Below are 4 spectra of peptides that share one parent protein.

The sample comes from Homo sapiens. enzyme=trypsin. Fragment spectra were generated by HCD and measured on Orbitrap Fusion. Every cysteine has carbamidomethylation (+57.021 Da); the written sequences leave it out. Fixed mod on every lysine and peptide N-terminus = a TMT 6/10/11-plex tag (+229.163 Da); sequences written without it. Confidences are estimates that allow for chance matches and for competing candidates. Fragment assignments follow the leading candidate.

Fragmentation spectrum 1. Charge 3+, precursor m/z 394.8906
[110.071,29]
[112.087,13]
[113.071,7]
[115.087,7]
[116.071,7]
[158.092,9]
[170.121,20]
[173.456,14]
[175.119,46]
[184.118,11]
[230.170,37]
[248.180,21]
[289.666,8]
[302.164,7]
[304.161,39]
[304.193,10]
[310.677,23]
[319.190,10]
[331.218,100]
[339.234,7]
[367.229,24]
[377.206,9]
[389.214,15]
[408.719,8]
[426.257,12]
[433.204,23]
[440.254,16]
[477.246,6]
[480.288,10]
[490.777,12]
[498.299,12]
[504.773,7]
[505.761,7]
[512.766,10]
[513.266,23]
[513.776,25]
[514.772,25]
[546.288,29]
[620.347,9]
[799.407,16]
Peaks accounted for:
175.119: y1+
304.161: y2+
433.204: y3+
546.288: y4+
408.719: y6++
367.229: b1+
184.118: b1++
319.190: b3++
440.254: b5++
504.773: b6++
158.092: y1-NH3+
799.407: y6-NH3+
620.347: b3-NH3+
310.677: b3-NH3++
339.234: a1+
389.214: precursor-NH3+++
110.071: immonium H
112.087: immonium R-NH3
230.170: cleaved tag
Assignment: HNRLEER [almost certain, 99%]

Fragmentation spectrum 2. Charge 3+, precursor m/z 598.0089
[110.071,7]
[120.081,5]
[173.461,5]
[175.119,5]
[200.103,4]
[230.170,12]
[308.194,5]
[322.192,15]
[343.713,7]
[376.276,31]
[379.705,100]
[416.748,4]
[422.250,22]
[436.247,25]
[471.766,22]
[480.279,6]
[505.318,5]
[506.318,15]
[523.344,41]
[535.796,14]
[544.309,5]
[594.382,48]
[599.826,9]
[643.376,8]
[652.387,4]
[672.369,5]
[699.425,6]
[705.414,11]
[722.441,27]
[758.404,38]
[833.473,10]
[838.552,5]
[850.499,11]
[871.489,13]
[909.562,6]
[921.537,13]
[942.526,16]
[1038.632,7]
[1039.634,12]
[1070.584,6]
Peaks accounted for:
376.276: y1+
523.344: y2+
594.382: y3+
722.441: y4+
850.499: y5+
921.537: y6+
506.318: b2+
643.376: b3+
322.192: b3++
758.404: b4+
379.705: b4++
871.489: b5+
436.247: b5++
942.526: b6+
471.766: b6++
1070.584: b7+
535.796: b7++
599.826: b8++
705.414: y4-NH3+
833.473: y5-NH3+
200.103: int. AQ
110.071: immonium H
120.081: immonium F
230.170: cleaved tag
Assignment: LYHDIAQQAFK [almost certain, 99%]

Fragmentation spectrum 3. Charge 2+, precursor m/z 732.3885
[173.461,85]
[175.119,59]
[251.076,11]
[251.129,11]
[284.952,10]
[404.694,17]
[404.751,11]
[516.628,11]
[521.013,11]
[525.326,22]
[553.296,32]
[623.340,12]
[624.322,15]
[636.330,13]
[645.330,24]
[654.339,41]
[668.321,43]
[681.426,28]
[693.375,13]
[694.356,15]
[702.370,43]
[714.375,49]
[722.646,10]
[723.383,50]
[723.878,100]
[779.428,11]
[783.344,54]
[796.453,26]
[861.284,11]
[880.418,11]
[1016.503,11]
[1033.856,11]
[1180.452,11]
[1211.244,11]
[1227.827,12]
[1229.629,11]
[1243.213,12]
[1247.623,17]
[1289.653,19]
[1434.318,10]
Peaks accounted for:
175.119: y1+
525.326: y4+
681.426: y5+
796.453: y6+
553.296: b3+
668.321: b4+
783.344: b5+
1289.653: b9+
645.330: b9++
779.428: y6-NH3+
636.330: b9-H2O++
723.383: precursor-H2O++
723.878: precursor-NH3++
Assignment: HADDDRPPRR [highly likely, 95%]

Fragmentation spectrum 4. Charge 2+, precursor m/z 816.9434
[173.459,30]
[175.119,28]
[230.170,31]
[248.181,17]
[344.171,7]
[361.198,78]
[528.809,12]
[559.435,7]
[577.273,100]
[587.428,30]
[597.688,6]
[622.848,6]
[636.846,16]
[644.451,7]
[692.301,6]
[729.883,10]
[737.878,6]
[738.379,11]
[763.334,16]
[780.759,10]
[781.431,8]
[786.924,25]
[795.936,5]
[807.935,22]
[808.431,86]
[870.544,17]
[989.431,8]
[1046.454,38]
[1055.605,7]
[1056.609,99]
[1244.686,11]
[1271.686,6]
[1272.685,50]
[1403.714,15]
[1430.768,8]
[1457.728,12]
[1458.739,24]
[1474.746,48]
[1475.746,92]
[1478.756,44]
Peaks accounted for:
175.119: y1+
361.198: y2+
577.273: y4+
692.301: y5+
763.334: y6+
989.431: y8+
1046.454: y9+
587.428: b1+
644.451: b2+
870.544: b4+
1056.609: b6+
528.809: b6++
1272.685: b8+
636.846: b8++
729.883: b9++
344.171: y2-NH3+
559.435: a1+
1244.686: a8+
807.935: precursor-H2O++
808.431: precursor-NH3++
230.170: cleaved tag
Assignment: KGPEADSEWR [almost certain, 99%]

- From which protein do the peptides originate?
  Eukaryotic translation initiation factor 3 subunit A (EIF3A, Q14152).

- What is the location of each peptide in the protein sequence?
  LYHDIAQQAFK (173-183), HNRLEER (788-794), KGPEADSEWR (901-910), HADDDRPPRR (1011-1020).

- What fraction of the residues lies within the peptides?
  They cover 3% of the protein, 38 of its 1382 residues.